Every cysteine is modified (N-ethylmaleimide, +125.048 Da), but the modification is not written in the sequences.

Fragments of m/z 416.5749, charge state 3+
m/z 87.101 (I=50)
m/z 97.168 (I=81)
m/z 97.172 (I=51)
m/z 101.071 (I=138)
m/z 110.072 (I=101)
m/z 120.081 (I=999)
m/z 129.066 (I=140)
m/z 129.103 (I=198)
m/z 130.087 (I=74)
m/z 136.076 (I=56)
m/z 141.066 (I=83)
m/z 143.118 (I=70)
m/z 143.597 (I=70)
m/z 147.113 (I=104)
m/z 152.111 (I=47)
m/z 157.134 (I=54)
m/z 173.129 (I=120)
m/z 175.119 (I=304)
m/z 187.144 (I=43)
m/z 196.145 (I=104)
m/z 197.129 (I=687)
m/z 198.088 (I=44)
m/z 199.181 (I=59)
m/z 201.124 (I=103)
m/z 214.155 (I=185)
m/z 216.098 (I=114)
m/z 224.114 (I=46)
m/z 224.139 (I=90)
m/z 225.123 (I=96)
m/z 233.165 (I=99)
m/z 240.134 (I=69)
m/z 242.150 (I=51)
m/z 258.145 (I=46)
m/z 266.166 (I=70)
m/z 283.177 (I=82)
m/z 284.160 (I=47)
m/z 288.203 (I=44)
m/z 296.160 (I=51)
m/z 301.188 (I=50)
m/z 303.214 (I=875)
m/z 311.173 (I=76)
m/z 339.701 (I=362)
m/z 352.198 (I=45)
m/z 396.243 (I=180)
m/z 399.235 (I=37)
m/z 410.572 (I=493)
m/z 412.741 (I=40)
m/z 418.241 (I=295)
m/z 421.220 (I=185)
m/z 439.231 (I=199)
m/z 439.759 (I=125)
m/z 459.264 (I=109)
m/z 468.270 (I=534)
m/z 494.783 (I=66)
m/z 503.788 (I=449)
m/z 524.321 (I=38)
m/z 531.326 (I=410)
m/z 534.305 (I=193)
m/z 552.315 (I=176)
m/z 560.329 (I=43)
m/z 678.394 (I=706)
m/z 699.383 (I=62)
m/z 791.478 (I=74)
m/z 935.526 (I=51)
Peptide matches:
1. QLAGSIFLDKR (very high)
PTMs: none
Elemental formula: C56H94N16O16
Calculated mass: 1246.7034 Da
Error: -0.4 ppm
Share of listed intensity explained: 74%
Cleavages seen: 10 of 10
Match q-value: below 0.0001
Order taken from the database: none
Interpreted peaks:
m/z 175.12: y1
m/z 303.21: y2
m/z 152.11: y2^2
m/z 418.24: y3
m/z 531.33: y4
m/z 266.17: y4^2
m/z 678.39: y5
m/z 339.70: y5^2
m/z 791.48: y6
m/z 396.24: y6^2
m/z 439.76: y7^2
m/z 935.53: y8
m/z 468.27: y8^2
m/z 503.79: y9^2
m/z 560.33: y10^2
m/z 242.15: b2
m/z 143.60: y2-NH3^2
m/z 459.26: y8-H2O^2
m/z 494.78: y9-H2O^2
m/z 224.14: b2-H2O
m/z 225.12: b2-NH3
m/z 296.16: b3-NH3
m/z 352.20: b4-H2O
m/z 439.23: b5-H2O
m/z 552.32: b6-H2O
m/z 699.38: b7-H2O
m/z 101.07: a1
m/z 214.16: a2
m/z 410.57: prec-H2O^3
m/z 129.07: internal AG
m/z 173.13: internal SI-CO
m/z 198.09: internal AGS-H2O
m/z 201.12: internal SI
m/z 216.10: internal AGS
m/z 240.13: internal GSI-H2O
m/z 258.15: internal GSI
m/z 120.08: imm F

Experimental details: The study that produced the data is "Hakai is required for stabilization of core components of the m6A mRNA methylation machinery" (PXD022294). The biological source of the sample is Drosophila melanogaster. Recorded for this sample: strain: S2R+; material: cells; genotype: control knockdown (lacZ dsRNA). Digest: trypsin. Instrument: Q Exactive Plus (fragmentation by HCD).